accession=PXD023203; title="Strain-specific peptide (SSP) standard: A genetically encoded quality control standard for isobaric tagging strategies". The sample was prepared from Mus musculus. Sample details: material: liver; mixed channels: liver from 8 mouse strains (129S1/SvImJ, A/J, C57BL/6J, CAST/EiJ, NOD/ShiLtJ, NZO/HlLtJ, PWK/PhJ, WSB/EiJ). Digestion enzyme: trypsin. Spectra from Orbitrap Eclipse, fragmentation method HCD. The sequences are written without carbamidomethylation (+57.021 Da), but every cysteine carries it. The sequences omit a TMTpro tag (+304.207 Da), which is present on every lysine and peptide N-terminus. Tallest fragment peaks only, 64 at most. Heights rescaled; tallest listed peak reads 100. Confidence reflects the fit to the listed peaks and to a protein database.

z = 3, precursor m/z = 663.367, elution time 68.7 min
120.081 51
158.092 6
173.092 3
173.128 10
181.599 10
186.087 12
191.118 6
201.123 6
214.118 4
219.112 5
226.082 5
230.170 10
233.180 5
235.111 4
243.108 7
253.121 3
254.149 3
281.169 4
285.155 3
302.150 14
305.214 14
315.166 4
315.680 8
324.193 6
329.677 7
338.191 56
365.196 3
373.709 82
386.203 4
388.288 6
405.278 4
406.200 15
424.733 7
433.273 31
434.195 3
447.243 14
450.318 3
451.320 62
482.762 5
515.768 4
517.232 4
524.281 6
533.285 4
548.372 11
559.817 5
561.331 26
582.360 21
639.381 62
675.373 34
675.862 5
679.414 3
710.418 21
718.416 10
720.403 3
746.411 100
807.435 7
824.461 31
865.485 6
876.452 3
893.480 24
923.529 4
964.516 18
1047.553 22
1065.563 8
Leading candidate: QQNAFATVNAGMK (0.99)
Formula: C74[13C]14H144N20[15N]4O25S; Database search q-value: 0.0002; Species: Mus musculus; Order not fixed by the main ion series: none
Ion assignments:
120.081,imm. F
158.092,NA-CO internal
173.092,AT internal
173.128,TV-CO internal
186.087,NA internal
191.118,AF-CO internal
201.123,TV internal
214.118,VN internal
219.112,AF internal
243.108,QN internal
285.155,VNA internal
305.214,cleaved tag
315.166,TVN internal
386.203,ATVN internal
405.278,a1
433.273,b1
451.320,y1
561.331,b2
582.360,y2
639.381,y3
675.373,b3
710.418,y4
718.416,a4
746.411,b4
807.435,y5-NH3
824.461,y5
865.485,a5
876.452,b5-NH3
893.480,b5
923.529,y6
964.516,b6
1047.553,b7-H2O
1065.563,b7